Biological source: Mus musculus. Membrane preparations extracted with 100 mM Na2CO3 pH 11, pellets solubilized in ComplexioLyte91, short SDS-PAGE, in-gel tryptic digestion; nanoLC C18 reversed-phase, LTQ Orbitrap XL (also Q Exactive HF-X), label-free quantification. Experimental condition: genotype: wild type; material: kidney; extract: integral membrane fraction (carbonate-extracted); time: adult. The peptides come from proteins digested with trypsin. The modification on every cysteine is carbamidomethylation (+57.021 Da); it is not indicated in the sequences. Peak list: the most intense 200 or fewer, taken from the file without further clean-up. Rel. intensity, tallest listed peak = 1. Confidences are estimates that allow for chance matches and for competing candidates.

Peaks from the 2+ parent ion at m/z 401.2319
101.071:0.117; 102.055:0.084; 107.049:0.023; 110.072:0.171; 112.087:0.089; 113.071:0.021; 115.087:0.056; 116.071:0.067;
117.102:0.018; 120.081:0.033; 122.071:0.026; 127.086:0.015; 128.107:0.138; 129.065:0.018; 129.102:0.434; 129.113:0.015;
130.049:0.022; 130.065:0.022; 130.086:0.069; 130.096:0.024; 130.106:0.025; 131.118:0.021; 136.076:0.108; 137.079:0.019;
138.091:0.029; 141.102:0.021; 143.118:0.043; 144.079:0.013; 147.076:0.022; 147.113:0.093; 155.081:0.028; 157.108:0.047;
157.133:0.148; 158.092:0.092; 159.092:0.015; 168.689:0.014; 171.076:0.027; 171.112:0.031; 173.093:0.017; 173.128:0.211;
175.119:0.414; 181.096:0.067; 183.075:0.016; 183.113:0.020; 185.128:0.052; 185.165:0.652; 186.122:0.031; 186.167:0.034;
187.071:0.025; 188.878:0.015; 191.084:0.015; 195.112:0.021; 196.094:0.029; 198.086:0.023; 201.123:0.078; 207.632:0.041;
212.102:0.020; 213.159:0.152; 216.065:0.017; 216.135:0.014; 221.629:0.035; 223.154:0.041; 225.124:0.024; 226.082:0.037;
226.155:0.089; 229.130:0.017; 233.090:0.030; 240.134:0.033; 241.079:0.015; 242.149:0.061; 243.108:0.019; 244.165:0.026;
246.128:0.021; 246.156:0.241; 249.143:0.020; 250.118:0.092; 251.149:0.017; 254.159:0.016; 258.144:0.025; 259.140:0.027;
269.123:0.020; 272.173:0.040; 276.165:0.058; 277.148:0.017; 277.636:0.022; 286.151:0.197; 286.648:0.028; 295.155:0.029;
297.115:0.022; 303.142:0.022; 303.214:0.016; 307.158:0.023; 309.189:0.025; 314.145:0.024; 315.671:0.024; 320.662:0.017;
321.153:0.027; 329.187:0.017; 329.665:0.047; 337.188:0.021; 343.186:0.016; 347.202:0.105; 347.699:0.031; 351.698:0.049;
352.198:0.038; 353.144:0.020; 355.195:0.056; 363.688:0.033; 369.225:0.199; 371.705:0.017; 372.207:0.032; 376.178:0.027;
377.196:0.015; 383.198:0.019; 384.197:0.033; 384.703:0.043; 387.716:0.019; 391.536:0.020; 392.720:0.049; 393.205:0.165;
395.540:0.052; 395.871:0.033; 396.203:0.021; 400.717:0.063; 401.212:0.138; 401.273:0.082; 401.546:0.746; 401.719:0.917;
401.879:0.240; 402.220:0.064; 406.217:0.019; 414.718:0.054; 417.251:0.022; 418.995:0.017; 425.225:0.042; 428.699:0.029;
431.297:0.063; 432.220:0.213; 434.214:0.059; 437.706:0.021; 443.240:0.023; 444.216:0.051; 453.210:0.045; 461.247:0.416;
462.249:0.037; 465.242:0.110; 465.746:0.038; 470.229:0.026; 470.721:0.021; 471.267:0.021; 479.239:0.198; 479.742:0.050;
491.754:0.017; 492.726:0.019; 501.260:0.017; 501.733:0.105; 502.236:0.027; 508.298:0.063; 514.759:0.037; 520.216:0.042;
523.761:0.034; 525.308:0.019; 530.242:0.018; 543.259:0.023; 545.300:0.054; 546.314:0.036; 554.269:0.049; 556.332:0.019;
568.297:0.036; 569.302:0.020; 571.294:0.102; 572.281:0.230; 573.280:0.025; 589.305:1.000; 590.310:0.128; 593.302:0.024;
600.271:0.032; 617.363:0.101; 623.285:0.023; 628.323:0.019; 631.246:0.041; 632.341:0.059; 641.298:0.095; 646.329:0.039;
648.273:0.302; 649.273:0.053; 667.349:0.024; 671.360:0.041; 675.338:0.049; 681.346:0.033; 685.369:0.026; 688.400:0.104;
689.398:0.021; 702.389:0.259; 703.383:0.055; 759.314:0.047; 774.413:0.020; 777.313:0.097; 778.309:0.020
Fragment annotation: 175.119: y1 +R, 276.165: y2 +T, 347.202: y3 +A, 461.247: y4 +N, 589.305: y5 +Q, 295.155: y5^2, 702.389: y6 +L, 351.698: y6^2, 213.159: b2 +VL, 157.108: y1-18, 158.092: y1-17, 259.140: y2-17, 443.240: y4-18, 444.216: y4-17, 571.294: y5-18, 572.281: y5-17, 286.151: y5-18^2, 685.369: y6-17, 343.186: y6-17^2, 185.165: a2, 392.720: prec-17^2, 314.145: internal QNA, 101.071: imm(Q), 112.087: imm(R-17), 129.113: imm(R), 186.167: a2 M+1, 352.198: y6^2 M+1, 462.249: y4 M+1, 573.280: y5-17 M+1, 590.310: y5 M+1
Peptide: VLQNATR (confidence 99%)
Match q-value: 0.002; Residues whose order the peaks leave open: none